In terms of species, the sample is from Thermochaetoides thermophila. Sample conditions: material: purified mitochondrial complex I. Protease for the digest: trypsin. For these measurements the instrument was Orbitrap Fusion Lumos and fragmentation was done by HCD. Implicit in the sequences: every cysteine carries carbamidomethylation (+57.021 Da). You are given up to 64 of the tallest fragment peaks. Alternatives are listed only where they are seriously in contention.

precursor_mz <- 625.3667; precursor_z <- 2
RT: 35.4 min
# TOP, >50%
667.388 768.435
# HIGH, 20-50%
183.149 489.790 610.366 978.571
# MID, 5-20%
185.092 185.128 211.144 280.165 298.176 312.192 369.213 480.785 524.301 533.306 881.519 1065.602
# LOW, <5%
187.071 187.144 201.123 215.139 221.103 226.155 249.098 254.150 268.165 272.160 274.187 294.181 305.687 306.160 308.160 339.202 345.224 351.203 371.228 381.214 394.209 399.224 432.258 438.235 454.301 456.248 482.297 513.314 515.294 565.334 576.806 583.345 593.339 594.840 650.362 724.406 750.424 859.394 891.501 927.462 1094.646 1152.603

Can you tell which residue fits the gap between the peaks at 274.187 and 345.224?
Gap of 71.037 observed, consistent with residue mass 71.037 for alanine (A).

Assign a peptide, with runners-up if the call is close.
ALSPITGPPAAVR (0.99)

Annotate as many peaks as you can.
| m/z | ion |
|---|---|
| 274.19 | y2 +VR |
| 345.22 | y3 +A |
| 513.31 | y5 +PA |
| 610.37 | y6 +P |
| 305.69 | y6++ |
| 667.39 | y7 +G |
| 768.44 | y8 +T |
| 881.52 | y9 +I |
| 978.57 | y10 +P |
| 489.79 | y10++ |
| 1065.60 | y11 +S |
| 533.31 | y11++ |
| 185.13 | b2 +AL |
| 272.16 | b3 +S |
| 369.21 | b4 +P |
| 482.30 | b5 +I |
| 583.35 | b6 +T |
| 593.34 | y6-NH3 |
| 650.36 | y7-NH3 |
| 750.42 | y8-H2O |
| 432.26 | y9-H2O++ |
| 480.79 | y10-H2O++ |
| 524.30 | y11-H2O++ |
| 254.15 | b3-H2O |
| 351.20 | b4-H2O |
| 565.33 | b6-H2O |
| 454.30 | a5 |
| 183.15 | int(PI-CO) |
| 185.09 | int(SP) |
| 187.14 | int(IT-CO) |
| 201.12 | int(LS) |
| 211.14 | int(PI) |
| 215.14 | int(IT) |
| 280.17 | int(LSP-H2O) |
| 294.18 | int(PIT-H2O) |
| 298.18 | int(LSP) |
| 312.19 | int(PIT) |
| 339.20 | int(PAAV) |
| 399.22 | int(SPIT) |